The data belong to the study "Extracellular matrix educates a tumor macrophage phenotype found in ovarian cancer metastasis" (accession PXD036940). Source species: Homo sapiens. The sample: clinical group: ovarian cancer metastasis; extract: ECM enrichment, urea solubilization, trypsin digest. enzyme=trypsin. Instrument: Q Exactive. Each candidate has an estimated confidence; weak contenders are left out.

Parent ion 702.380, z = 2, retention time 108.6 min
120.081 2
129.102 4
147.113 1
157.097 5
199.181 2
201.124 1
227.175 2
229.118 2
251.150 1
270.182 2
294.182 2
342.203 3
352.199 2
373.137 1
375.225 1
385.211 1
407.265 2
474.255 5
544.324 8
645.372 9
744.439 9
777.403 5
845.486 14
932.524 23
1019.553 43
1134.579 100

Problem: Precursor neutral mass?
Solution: 1402.745 Da; that is (m/z − 1.00728) times 2.

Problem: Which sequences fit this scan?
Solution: [Carbamyl]-LLDSSTVTHLFK, good, 85%

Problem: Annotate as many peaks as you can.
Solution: 120.081 [immonium F], 129.102 [a1], 147.113 [y1], 157.097 [b1], 201.124 [int(TV)], 229.118 [int(LD)], 251.150 [int(HL)], 270.182 [b2], 294.182 [y2], 352.199 [int(THL)], 385.211 [b3], 407.265 [y3], 544.324 [y4], 645.372 [y5], 744.439 [y6], 845.486 [y7], 932.524 [y8], 1019.553 [y9], 1134.579 [y10]

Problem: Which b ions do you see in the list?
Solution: b1, b2 and b3.

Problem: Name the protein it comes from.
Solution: Proteasome subunit alpha type-6 (PSMA6, P60900), residues 60 to 71.

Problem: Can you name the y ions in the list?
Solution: y1, y2, y3, y4, y5, y6, y7, y8, y9 and y10.

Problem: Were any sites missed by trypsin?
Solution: Missed cleavages: none.